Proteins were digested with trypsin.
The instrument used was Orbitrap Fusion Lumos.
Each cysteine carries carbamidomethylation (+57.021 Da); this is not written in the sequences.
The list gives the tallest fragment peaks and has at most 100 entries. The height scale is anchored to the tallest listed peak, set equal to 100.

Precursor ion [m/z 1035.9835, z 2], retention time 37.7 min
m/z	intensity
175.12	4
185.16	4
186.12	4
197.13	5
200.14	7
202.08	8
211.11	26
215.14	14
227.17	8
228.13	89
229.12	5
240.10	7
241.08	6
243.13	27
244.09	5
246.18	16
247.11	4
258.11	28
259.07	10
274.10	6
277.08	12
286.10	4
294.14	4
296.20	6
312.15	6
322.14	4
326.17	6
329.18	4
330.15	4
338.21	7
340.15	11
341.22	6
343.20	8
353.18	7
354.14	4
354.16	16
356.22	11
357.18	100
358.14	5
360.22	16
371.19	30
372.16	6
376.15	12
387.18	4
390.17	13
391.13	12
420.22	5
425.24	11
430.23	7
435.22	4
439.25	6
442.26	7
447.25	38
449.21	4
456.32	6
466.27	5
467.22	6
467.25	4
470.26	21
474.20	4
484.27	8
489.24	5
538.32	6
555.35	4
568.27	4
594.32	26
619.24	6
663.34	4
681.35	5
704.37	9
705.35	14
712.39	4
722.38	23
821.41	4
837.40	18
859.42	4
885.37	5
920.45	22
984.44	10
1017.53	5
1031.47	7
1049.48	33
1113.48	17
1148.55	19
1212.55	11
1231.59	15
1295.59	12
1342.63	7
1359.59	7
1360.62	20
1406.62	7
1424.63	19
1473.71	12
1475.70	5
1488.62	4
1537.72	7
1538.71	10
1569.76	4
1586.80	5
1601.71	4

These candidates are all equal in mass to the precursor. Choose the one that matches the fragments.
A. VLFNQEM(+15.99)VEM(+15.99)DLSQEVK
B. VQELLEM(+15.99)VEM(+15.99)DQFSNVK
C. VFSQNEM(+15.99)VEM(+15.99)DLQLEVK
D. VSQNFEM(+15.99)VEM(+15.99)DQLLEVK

B fits best. Matched b and y ions per candidate: 2 for A, 17 for B, 1 for C and 1 for D.

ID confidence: secure
Peak labels:
200.14	a2
202.08	int. SN
211.11	b2-NH3
215.14	int. EL-CO
227.17	int. LL
228.13	b2
229.12	int. VE
240.10	int. QE-H2O
243.13	int. EL
244.09	int. DQ
246.18	y2
247.11	int. M(+15.99)V
258.11	int. QE
259.07	int. EM(+15.99)-H2O
277.08	int. EM(+15.99)
329.18	a3
338.21	int. ELL-H2O
340.15	b3-NH3
343.20	y3-NH3
353.18	int. QEL-H2O
356.22	int. ELL
357.18	b3
358.14	int. EM(+15.99)V-H2O
360.22	y3
371.19	int. QEL
372.16	int. LEM(+15.99)-H2O
376.15	int. EM(+15.99)V
390.17	int. LEM(+15.99)
391.13	int. M(+15.99)DQ
430.23	y4-NH3
442.26	a4
447.25	y4
470.26	b4
484.27	int. QELL
489.24	int. LEM(+15.99)V
594.32	y5
704.37	y6-H2O
705.35	y6-NH3
712.39	b6
722.38	y6
837.40	y7
859.42	b7
920.45	y8-CH4SO
984.44	y8
1049.48	y9-CH4SO
1113.48	y9
1148.55	y10-CH4SO
1212.55	y10
1295.59	y11-CH4SO
1359.59	y11
1424.63	y12-CH4SO
1488.62	y12
1537.72	y13-CH4SO
1538.71	y13-CH4SO+i
1601.71	y13